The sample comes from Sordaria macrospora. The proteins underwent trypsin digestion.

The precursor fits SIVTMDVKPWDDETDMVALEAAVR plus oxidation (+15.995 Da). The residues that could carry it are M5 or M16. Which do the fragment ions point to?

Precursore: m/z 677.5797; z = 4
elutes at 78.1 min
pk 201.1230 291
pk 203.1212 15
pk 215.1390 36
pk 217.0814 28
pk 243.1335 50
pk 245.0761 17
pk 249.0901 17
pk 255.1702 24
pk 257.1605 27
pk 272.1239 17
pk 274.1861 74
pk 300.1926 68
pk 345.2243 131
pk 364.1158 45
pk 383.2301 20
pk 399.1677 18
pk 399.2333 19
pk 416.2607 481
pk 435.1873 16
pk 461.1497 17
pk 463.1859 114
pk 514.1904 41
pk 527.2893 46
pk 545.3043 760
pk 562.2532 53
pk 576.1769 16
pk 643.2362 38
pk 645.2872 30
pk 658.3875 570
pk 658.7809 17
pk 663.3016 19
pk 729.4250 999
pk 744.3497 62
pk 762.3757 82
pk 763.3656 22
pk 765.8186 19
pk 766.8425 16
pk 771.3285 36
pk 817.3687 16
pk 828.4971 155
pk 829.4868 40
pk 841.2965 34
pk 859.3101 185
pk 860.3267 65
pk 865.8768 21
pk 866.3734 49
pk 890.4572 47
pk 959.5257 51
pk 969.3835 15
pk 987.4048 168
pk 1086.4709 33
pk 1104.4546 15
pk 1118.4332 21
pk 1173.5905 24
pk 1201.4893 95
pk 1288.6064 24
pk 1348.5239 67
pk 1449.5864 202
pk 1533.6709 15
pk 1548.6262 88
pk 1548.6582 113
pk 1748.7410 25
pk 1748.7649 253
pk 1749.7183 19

The peptide is SIVTM(ox)DVKPWDDETDMVALEAAVR; the site is M5. Compatible with b7 at 762.3757, y9 at 959.5257 and b15 at 1748.7649: M5. Not compatible: M16.

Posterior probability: 99%
Peak annotations: 201.1230 = b2; 215.1390 = internal LE-CO; 217.0814 = internal TD; 243.1335 = internal LE; 245.0761 = internal DE; 249.0901 = internal TM(ox); 257.1605 = y2-NH3; 272.1239 = internal EAA; 274.1861 = y2; 300.1926 = b3; 345.2243 = y3; 364.1158 = internal TM(ox)D; 383.2301 = b4-H2O; 399.1677 = internal PWD; 399.2333 = y4-NH3; 416.2607 = y4; 461.1497 = internal DDET; 463.1859 = internal VTM(ox)D; 514.1904 = internal PWDD; 527.2893 = y5-H2O; 545.3043 = y5; 643.2362 = internal PWDDE; 645.2872 = b6-H2O; 658.3875 = y6; 663.3016 = b6; 729.4250 = y7; 744.3497 = b7-H2O; 762.3757 = b7; 766.8425 = b13++; 817.3687 = b14++; 828.4971 = y8; 865.8768 = b15-H2O++; 866.3734 = b15-NH3++; 890.4572 = b8; 959.5257 = y9; 1173.5905 = b10; 1288.6064 = b11; 1748.7649 = b15